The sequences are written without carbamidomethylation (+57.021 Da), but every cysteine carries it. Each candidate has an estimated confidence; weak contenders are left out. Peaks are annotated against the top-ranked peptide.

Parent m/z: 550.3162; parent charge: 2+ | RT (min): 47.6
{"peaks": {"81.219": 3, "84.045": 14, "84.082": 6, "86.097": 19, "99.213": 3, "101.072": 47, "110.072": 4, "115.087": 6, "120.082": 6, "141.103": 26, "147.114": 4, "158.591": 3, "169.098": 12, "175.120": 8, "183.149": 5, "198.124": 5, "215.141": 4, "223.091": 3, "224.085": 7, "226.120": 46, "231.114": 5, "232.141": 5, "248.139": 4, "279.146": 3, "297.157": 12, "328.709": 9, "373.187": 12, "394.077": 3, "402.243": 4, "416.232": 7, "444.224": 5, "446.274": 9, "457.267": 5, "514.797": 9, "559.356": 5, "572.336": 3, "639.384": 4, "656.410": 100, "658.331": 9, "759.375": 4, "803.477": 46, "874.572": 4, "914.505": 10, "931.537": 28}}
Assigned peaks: 84.045 = Imm-Q-NH3, 86.097 = Imm-L/I, 101.072 = Imm-Q, 120.082 = Imm-F, 141.103 = a2, 169.098 = b2, 175.120 = y1, 198.124 = internal PQ-CO, 215.141 = internal LT, 226.120 = internal PQ, 232.141 = y2, 279.146 = b3-H2O, 297.157 = b3, 328.709 = y6(2+), 373.187 = internal PQF, 402.243 = y7(2+), 416.232 = a4, 444.224 = b4, 446.274 = y4, 457.267 = y8-H2O(2+), 514.797 = y9(2+), 559.356 = y5, 639.384 = y6-NH3, 656.410 = y6, 803.477 = y7, 914.505 = y8-NH3, 931.537 = y8
Candidate: APQFPLTLGR
Est. probability: 99%
Modifications: none
Chemical formula: C51H82N14O13
Intensity explained: 86%
Bond coverage: 8 of 9
Measured neutral mass: 1098.618 Da

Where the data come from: Sample species: Fusarium graminearum. Recorded for this sample: extract: stress granule-enriched fraction. Proteolytic enzyme: trypsin. The instrument was Q Exactive.